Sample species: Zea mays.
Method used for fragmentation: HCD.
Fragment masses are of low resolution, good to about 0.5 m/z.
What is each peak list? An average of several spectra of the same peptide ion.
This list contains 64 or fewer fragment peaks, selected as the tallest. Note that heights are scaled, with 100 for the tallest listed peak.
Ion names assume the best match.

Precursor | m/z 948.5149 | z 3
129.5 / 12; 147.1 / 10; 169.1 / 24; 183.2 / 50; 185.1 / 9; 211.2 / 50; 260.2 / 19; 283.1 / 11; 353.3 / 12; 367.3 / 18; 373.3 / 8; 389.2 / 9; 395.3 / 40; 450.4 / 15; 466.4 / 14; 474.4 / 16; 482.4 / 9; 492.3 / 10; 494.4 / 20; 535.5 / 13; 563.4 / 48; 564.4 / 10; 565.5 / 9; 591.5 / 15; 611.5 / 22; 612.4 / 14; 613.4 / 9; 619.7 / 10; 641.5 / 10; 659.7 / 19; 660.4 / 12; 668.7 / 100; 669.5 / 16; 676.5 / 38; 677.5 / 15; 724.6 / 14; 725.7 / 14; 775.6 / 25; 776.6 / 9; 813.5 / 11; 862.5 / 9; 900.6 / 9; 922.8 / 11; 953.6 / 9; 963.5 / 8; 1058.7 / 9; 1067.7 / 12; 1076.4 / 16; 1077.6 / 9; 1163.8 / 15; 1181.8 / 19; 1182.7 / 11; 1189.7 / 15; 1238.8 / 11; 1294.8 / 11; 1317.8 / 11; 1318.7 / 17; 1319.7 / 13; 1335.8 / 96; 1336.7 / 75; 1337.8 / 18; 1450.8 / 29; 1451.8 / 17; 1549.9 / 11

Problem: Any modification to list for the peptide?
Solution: Negative.

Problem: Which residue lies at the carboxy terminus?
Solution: Lysine [K].

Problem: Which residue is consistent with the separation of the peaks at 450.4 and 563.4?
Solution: Observed 113.0, residue mass 113.1, matched to leucine or isoleucine (L/I).

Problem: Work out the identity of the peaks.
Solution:
mz,ion
147.1,y1
183.2,a2
211.2,b2
260.2,y2
373.3,y3
450.4,b5
474.4,y4
535.5,a6
563.4,b6
564.4,b6 M+1
591.5,y10++ or b12++
611.5,y5
641.5,y18+++
668.7,y12++
676.5,b7
677.5,b7 M+1
724.6,y6
775.6,b8 or y14++
922.8,b9
953.6,y8
1067.7,y9
1163.8,b12-H2O or y10-H2O
1181.8,y10 or b12
1238.8,y11
1294.8,b13
1318.7,y12-NH3
1319.7,y12-NH3 M+1
1335.8,y12
1336.7,y12 M+1
1450.8,y13
1451.8,y13 M+1
1549.9,y14

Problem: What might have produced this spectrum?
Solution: PLAPALIVFGDSIVDPGNNNDIHTIIK
Est. probability: 0.99
Competing matches: none close

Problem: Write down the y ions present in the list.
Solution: y1, y2, y3, y4, y5, y6, y8, y9, y11, y12, y13, y14 and y18.